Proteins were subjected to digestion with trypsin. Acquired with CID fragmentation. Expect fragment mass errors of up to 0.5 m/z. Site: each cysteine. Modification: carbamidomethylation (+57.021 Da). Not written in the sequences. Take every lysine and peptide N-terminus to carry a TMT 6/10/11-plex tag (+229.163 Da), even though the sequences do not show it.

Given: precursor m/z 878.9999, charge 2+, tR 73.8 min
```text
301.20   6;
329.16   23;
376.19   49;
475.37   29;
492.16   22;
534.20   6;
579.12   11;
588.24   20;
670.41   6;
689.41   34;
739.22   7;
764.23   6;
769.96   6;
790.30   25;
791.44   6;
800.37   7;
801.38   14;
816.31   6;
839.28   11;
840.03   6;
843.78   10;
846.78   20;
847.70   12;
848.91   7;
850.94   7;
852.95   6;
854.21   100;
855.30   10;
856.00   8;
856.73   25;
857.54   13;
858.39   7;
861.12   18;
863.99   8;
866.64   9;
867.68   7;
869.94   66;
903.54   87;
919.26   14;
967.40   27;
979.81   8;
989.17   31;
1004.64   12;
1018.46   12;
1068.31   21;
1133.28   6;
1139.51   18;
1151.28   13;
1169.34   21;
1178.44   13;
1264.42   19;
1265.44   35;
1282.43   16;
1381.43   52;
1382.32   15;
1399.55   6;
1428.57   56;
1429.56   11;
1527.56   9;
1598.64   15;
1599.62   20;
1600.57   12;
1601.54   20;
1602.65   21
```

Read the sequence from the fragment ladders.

Precursor (2+) at m/z 878.9999: neutral mass 1755.985 Da.

y ions, from the C-terminus, starting at water plus a proton (19.018):
y1 376.19: +357.17 = K(+229.16)
y2 475.37: +99.18 = V
y3 588.24: +112.87 = L/I
y4 689.41: +101.17 = T
y5 790.30: +100.89 = T
y6 903.54: +113.24 = L/I
y7 1018.46: +114.92 = D
y8 1178.44: +159.98 = C(+57.02)
y9 1265.44: +87.00 = S
y10 1428.57: +163.13 = Y
From the final y ion to the full peptide (MH+): 328.42 = V with the terminal +229.16

We read the b series from the N-terminus, starting from a proton (1.007):
b1 329.16: +328.15 = V with the terminal +229.16
b2 492.16: +163.00 = Y
b3 579.12: +86.96 = S
b4 739.22: +160.10 = C(+57.02)
b5 854.21: +114.99 = D
b6 967.40: +113.19 = L/I
b7 1068.31: +100.91 = T
b8 1169.34: +101.03 = T
b9 1282.43: +113.09 = L/I
b10 1381.43: +99.00 = V
From the last b ion to the whole peptide (MH+ - H2O): 357.55 = K(+229.16)

The sequence assigned to this spectrum is VYSCDLTTLVK, and its computed mass is 1755.985 Da. Telling L from I takes more than these masses.

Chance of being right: 0.99
Peaks accounted for:
301.20  a1
329.16  b1
376.19  y1
475.37  y2
492.16  b2
579.12  b3
588.24  y3
689.41  y4
739.22  b4
790.30  y5
791.44  y5 M+1
854.21  b5
855.30  b5 M+1
869.94  precursor-H2O²⁺
903.54  y6
967.40  b6
1018.46  y7
1068.31  b7
1151.28  b8-H2O
1169.34  b8
1178.44  y8
1264.42  b9-H2O
1265.44  y9
1282.43  b9
1381.43  b10
1382.32  b10 M+1
1428.57  y10
1429.56  y10 M+1